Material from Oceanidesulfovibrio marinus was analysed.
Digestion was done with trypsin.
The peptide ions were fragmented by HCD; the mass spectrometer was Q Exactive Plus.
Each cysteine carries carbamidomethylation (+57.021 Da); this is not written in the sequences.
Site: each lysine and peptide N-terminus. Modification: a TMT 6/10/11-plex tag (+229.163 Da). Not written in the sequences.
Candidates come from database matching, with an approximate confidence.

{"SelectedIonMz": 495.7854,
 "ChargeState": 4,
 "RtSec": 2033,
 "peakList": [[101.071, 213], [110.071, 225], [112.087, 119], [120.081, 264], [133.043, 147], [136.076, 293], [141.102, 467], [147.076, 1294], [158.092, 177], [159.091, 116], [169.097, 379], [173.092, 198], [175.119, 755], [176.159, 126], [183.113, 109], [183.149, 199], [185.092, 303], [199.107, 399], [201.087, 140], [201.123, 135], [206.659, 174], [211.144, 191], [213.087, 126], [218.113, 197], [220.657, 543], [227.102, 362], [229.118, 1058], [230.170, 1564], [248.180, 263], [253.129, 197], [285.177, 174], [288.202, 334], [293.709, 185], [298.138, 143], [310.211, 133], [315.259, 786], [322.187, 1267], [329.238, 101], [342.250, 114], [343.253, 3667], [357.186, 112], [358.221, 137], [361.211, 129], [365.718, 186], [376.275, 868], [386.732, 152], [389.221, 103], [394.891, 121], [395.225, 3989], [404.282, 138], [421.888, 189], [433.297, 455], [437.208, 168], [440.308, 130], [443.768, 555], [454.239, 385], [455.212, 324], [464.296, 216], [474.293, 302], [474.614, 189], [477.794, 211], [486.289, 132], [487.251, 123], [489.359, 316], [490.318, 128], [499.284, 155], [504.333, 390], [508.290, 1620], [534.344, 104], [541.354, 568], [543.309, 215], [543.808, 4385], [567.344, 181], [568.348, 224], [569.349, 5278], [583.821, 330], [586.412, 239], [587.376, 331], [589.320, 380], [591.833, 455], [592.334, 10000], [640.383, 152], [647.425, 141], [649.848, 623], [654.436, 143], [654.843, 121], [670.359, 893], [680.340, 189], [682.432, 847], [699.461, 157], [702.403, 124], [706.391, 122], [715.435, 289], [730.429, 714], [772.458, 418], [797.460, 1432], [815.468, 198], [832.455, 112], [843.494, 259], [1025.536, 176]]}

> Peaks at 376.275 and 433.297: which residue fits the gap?
The interval measures 57.022 and matches glycine (G), residue mass 57.021.

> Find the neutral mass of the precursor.
Multiplying (m/z − 1.00728) by 4 gives a neutral mass of 1979.112 Da.

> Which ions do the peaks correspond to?
112.087 (imm(R-NH3)), 141.102 (PA-CO internal), 169.097 (PA internal), 173.092 (AE-CO internal), 185.092 (DP-CO internal), 199.107 (PE-CO internal), 201.087 (AE internal), 201.123 (LD-CO internal), 213.087 (DP internal), 227.102 (PE internal), 229.118 (LD internal), 230.170 (cleaved tag), 298.138 (PAE internal), 315.259 (a1), 343.253 (b1), 357.186 (AER internal), 365.718 (y5 2+), 376.275 (y1), 395.225 (y9 3+), 433.297 (y2), 440.308 (b2), 443.768 (y6 2+), 454.239 (PAER internal), 455.212 (PELD internal), 499.284 (y7-H2O 2+), 504.333 (y3), 508.290 (y7 2+), 541.354 (a3), 543.808 (y8 2+), 569.349 (b3), 583.821 (y9-NH3 2+), 592.334 (y9 2+), 649.848 (y10 2+), 654.436 (a4), 680.340 (PAERPE internal), 682.432 (b4), 706.391 (y11 2+), 730.429 (y5), 797.460 (b5)

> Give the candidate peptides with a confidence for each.
LPELDPAERPEAGK (0.99)

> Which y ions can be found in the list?
y1, y2, y3, y5, y6, y7, y8, y9, y10 and y11.

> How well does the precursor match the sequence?
With a calculated m/z of 495.7846, the error comes to +1.6 ppm.

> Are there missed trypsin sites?
No missed cleavages.

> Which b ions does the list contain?
b1, b2, b3, b4 and b5.